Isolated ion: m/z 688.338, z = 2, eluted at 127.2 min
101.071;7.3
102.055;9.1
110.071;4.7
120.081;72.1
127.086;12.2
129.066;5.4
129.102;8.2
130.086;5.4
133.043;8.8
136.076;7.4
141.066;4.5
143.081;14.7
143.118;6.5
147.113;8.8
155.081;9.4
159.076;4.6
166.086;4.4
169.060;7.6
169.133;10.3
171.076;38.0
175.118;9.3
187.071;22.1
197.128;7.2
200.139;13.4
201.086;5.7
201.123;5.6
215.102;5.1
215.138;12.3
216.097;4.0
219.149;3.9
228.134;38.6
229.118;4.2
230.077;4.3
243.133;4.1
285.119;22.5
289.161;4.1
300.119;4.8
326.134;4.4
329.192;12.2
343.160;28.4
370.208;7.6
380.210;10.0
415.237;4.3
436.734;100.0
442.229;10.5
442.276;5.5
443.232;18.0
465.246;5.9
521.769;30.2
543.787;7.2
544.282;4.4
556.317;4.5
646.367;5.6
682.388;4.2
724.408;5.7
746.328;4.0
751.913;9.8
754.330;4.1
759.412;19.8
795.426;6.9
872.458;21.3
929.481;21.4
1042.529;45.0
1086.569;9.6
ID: EGFP(+15.99)GP(+15.99)P(+15.99)GFIGPR
Probability: 90%
Monoisotopic mass: 1374.6568 Da
Bond coverage: 9 of 12
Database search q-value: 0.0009
Peak labels: 102.06 -> a1 | 120.08 -> F immonium | 127.09 -> internal GP-28 | 143.08 -> internal P(+15.99)G-28 | 155.08 -> internal GP | 159.08 -> a2 | 169.06 -> b2-18 | 171.08 -> internal P(+15.99)G | 175.12 -> y1 | 187.07 -> b2 | 329.19 -> y3 | 380.21 -> y7^2+ | 436.73 -> y8^2+ | 442.28 -> y4 | 465.25 -> y9^2+ | 521.77 -> y10^2+ | 646.37 -> y6 | 759.41 -> y7 | 872.46 -> y8 | 929.48 -> y9 | 1042.53 -> y10

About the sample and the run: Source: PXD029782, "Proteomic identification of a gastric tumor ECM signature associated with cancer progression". In terms of species, the sample is from Homo sapiens. The study characterizes the extracellular matrix proteome of human gastric mucosa to find ECM remodeling linked to gastric cancer. Tissue from nine gastric adenocarcinoma patients (tumor, normal mucosa about 1 cm away and normal mucosa about 5 cm away) was decellularized and analysed by label-free quantitative proteomics. Experimental condition: material: normal distant gastric mucosa ECM (decellularized); clinical group: gastric adenocarcinoma patient. Cleaved with trypsin. Run on Q Exactive, fragmented with HCD.